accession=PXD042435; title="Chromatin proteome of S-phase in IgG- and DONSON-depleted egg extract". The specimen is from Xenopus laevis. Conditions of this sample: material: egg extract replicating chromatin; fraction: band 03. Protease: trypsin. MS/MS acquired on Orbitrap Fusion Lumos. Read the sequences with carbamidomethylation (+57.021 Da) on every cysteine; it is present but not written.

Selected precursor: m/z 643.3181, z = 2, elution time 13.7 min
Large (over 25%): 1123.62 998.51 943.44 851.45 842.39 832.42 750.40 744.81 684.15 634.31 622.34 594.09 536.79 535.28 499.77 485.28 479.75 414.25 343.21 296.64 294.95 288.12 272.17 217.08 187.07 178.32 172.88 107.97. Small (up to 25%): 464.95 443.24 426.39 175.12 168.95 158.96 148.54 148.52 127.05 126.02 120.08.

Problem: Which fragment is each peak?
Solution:
175.12 → y1
272.17 → y2
343.21 → y3
414.25 → y4
485.28 → y5
622.34 → y6
750.40 → y7
851.45 → y8
998.51 → y9
499.77 → y9 2+
535.28 → y10 2+
217.08 → b2
288.12 → b3
943.44 → b9
634.31 → prec-H2O 2+
120.08 → Imm-F

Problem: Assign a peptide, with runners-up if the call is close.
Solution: SEAFTQHAAAPR, confident

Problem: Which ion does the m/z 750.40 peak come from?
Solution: m/z 750.40 = y7; the last 7 residues (QHAAAPR), charge 1+.

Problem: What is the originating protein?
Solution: Filamin-A isoform X1 (LOC108699999, A0A8J1LP05), residues 2538 to 2549 (other genes whose proteins hold it: 1).

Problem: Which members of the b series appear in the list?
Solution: b2, b3 and b9.

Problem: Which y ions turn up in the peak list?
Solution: y1, y2, y3, y4, y5, y6, y7, y8, y9 and y10.